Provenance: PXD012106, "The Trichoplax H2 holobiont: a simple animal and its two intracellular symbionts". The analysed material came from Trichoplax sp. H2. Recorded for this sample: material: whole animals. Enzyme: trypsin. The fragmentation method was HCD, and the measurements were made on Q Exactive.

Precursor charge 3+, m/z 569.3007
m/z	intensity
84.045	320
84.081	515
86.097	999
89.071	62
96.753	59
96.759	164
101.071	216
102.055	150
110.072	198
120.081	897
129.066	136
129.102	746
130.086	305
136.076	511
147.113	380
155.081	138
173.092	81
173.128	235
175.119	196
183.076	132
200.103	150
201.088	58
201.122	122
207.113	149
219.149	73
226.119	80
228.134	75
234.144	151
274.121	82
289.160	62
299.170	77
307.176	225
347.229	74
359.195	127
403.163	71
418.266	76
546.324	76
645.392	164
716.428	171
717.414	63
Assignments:
147.113	y1 +K
234.144	y2 +S
347.229	y3 +L
418.266	y4 +A
546.324	y5 +Q
645.392	y6 +V
716.428	y7 +A
200.103	b2 +AQ
129.102	y1-18
130.086	y1-17
201.122	y4-17^2
183.076	b2-17
228.134	int. VQ
299.170	int. AVQ
84.045	imm. Q-17
84.081	imm. K-17
86.097	imm. L/I
101.071	imm. Q
120.081	imm. F
Peptide: AQNKDQASFAVQALSK
Estimated confidence: very strong, 99%
Next best: none
PTMs: none | Theoretical neutral mass: 1704.8795 Da | Mass error: +0.5 ppm | Intensity explained: 66% | Bonds covered: 8 of 15 | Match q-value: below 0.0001 | Source protein: Myosin motor domain-containing protein (TRIADDRAFT_51158, B3SCL6) | Residues: 407-422